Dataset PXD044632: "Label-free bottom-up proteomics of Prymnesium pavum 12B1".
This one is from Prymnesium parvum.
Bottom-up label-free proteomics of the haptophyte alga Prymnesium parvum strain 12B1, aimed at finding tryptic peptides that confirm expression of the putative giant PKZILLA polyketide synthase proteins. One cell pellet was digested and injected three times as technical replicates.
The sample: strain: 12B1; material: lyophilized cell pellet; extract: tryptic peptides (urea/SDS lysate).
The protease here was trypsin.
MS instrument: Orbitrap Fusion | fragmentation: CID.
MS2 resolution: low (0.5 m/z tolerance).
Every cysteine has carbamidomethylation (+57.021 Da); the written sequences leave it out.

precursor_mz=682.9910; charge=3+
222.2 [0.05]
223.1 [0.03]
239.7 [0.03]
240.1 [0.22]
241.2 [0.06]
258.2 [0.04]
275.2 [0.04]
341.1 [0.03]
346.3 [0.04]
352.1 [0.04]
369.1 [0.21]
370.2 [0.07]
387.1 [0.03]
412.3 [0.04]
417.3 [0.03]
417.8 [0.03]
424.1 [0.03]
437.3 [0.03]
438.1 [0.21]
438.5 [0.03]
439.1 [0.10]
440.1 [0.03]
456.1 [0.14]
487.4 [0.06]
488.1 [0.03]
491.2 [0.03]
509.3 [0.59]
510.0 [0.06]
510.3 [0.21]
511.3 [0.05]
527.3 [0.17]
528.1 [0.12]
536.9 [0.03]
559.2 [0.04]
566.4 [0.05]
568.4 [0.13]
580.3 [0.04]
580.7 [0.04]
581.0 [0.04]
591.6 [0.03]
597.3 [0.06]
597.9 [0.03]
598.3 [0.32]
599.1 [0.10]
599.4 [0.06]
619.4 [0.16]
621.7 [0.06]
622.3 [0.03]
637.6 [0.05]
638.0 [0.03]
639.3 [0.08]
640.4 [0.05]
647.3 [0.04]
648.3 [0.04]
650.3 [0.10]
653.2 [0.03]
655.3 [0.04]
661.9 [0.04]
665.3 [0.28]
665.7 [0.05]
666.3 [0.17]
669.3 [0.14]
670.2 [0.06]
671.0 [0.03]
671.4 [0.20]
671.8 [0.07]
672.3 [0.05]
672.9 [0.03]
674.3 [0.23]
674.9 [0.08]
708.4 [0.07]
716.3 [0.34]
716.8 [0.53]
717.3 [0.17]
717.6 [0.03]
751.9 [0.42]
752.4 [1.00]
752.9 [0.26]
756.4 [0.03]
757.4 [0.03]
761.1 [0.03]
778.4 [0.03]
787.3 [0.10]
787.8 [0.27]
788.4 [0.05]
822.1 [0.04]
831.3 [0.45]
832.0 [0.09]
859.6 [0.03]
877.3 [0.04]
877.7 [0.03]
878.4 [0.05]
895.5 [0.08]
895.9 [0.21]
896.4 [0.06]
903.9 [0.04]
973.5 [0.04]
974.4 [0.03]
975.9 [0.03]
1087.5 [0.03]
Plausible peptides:
1. EQESAAASNSVNVNANADKK 99%
Mods: none
Theoretical neutral mass: 2045.9614 Da
Mass error: -5.0 ppm
Cleavages seen: 7 of 19
Protein: Uncharacterized protein (AB1Y20_007970, A0AB34IV91)
Protein's organism: Prymnesium parvum
Precursor neutral mass: 2045.951 Da
Interpreted peaks: 752.4 [y15++]; 716.8 [y14++]; 831.3 [y17++]; 598.3 [b6-H2O+]; 787.8 [y16++]; 240.1 [b2-H2O+]; 369.1 [b3-H2O+]; 527.3 [b5-H2O+]; 456.1 [b4-H2O+]; 669.3 [b7-H2O+]; 895.5 [y18++]; 275.2 [y2+]; 973.5 [y9+]; 974.4 [y9+ M+1]; 387.1 [b3+]